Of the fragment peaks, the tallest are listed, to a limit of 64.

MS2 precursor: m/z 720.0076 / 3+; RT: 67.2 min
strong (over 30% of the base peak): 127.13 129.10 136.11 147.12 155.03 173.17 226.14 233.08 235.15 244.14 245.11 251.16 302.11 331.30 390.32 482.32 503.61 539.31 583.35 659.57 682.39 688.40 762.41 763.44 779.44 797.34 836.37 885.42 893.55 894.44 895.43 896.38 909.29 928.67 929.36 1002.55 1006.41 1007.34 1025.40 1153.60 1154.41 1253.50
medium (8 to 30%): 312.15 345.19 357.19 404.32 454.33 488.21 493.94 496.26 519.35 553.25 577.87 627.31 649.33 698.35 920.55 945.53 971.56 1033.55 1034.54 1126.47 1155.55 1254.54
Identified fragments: 127.13 is a2+; 136.11 is imm. Y; 155.03 is b2+; 302.11 is b3+; 345.19 is a4+; 390.32 is y3+; 488.21 is b5+; 493.94 is b10-H2O++; 519.35 is y4+; 577.87 is y9++; 627.31 is y10++; 682.39 is y5+; 762.41 is y13++; 797.34 is y6+; 836.37 is y14++; 893.55 is y15++; 896.38 is y7+; 929.36 is y16++; 1002.55 is y17++; 1025.40 is y8+; 1154.41 is y9+; 1155.55 is y9+ 13C; 1253.50 is y10+; 1254.54 is y10+ 13C
Peptide call: GPFADFNGVVEEVDYEKSR
Confidence in the match: 99%
Competing matches: n/a
Precursor mass error: -0.2 ppm | Matched intensity: 37% | Bond coverage: 13 of 18 | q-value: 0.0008 | Neutral mass: 2157.001 Da | Peptide ends: one end was not made by the enzyme

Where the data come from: Proteolysis: trypsin. Instrument: Orbitrap Fusion; fragmentation: HCD. MS2 resolution: low (0.5 m/z tolerance).